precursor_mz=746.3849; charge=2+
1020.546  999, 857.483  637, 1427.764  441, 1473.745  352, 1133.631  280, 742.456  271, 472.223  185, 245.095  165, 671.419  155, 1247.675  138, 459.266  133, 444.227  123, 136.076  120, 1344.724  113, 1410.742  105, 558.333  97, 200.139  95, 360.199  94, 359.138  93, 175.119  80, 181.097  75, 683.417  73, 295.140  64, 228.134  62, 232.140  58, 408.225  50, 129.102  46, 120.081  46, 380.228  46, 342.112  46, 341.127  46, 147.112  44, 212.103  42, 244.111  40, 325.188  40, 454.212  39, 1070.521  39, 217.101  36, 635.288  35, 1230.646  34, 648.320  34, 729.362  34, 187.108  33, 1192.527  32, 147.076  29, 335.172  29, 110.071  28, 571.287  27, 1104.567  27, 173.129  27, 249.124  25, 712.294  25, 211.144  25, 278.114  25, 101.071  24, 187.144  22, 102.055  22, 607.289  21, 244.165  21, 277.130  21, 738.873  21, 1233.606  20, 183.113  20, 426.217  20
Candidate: M(ox)PNIYN(deam)ALVVQGR, 98%
Mods: oxidation on M1 and deamidation on N6; Theoretical neutral mass: 1490.7551 Da; Share of listed intensity explained: 72%; Bond coverage: 12 of 12; Observed mass: 1490.755 Da; Residues whose order the peaks leave open: none
Peak annotations: 175.119 = y1 | 232.140 = y2 | 360.199 = y3 | 459.266 = y4 | 558.333 = y5 | 671.419 = y6 | 742.456 = y7 | 857.483 = y8 | 1020.546 = y9 | 1133.631 = y10 | 1247.675 = y11 | 1344.724 = y12 | 245.095 = b2 | 359.138 = b3 | 472.223 = b4 | 635.288 = b5 | 1230.646 = y11-NH3 | 181.097 = b2-CH4SO | 295.140 = b3-CH4SO | 341.127 = b3-H2O | 342.112 = b3-NH3 | 408.225 = b4-CH4SO | 454.212 = b4-H2O | 571.287 = b5-CH4SO | 217.101 = a2 | 444.227 = a4 | 607.289 = a5 | 200.139 = internal NI-CO | 212.103 = internal PN | 228.134 = internal NI | 325.188 = internal PNI | 101.071 = Imm-Q | 136.076 = Imm-Y

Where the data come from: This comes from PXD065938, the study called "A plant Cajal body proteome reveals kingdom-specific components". In terms of species, the sample is from Nicotiana benthamiana. Experimental condition: material: leaf nuclear fractions and isolated Cajal bodies; extract: fluorescence-activated sorted nuclei and particles, crosslink reversed; method: label-free, Orbitrap Exploris 480, top20 HCD; pooled peak list. Protease for the digest: trypsin. Fragments with a clear isotope pattern were recalculated as singly charged ions.